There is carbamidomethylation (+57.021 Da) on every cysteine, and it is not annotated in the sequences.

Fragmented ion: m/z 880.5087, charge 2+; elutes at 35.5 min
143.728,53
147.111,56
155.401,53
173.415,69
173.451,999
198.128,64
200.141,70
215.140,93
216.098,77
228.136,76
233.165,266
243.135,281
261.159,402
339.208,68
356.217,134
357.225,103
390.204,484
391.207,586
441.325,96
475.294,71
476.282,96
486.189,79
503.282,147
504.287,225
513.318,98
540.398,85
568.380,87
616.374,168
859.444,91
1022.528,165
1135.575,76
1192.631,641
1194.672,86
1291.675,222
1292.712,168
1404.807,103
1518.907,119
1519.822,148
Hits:
  KINLVGLYQDILNTR	90%
Formula: C79H134N22O23
Matched intensity: 28%
Cleavages seen: 6 of 14
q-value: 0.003
Source protein: TolC family protein (HMPREF0397_1344, D5RDQ9)
Order not shown by the fragments: K1-N3, G6-L7, Y8-D10, N13-R15
Annotated peaks: 1192.631 y10, 390.204 y3, 1291.675 y11, 616.374 y5, 1022.528 y8, 1404.807 y12, 568.380 b5, 339.208 b3-NH3

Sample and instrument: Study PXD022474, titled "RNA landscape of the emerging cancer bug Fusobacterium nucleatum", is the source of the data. The sample is from Fusobacterium nucleatum subsp. nucleatum ATCC 23726. Recorded for this sample: strain: ATCC 23726. The proteins underwent trypsin digestion. Setup: Orbitrap Fusion, HCD.